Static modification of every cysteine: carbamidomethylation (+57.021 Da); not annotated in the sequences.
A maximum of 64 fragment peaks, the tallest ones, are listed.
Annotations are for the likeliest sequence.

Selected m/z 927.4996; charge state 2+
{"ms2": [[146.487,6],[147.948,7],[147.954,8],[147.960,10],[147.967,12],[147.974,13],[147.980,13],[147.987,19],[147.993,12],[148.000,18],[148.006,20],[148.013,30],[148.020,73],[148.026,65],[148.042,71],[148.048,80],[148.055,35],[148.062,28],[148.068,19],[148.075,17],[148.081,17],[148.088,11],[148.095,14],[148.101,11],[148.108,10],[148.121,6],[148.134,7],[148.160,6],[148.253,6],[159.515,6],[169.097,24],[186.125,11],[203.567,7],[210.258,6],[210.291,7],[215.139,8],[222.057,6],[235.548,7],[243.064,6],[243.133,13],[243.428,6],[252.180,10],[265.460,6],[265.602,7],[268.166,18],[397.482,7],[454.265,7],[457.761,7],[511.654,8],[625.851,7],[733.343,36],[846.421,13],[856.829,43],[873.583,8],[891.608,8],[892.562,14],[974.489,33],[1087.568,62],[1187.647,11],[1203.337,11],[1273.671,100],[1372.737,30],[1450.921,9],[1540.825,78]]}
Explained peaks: y2 +PK(+8) = 252.180; y6 = 733.343; y7 +L = 846.421; y8 +Q = 974.489; y9 +L = 1087.568; y11 +SV = 1273.671; y12 +V = 1372.737; y14 +PA = 1540.825; b2 +EL = 243.133; a2 = 215.139; internal PAV = 268.166; internal PAVSV = 454.265
Candidate: ELAPAVSVLQLFCSSPK(+8) [99%]
Modified residues: a heavy SILAC label on K17
Molecular formula: C77[13C]6H136N18[15N]2O25S
Monoisotopic mass: 1852.9848 Da
Precursor mass error: -0.1 ppm
Matched intensity: 32%
Cleavages seen: 9 of 16
Observed mass: 1852.985 Da
Order taken from the database: E1-L2, P4-A5, S7-V8, F12-S15, P16-K17

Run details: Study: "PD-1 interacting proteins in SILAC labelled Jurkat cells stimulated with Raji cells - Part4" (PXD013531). The sample analysed here came from Homo sapiens. Recorded for this sample: strain: Jurkat T cells with heavy-labelled Raji B cells; material: PD-1-OST affinity-purified complexes from cell lysate; extract: Strep-Tactin affinity purification. Protease used: trypsin. Data were collected on Orbitrap Fusion Lumos. Charge deconvolution was applied to those fragments whose charge was readable.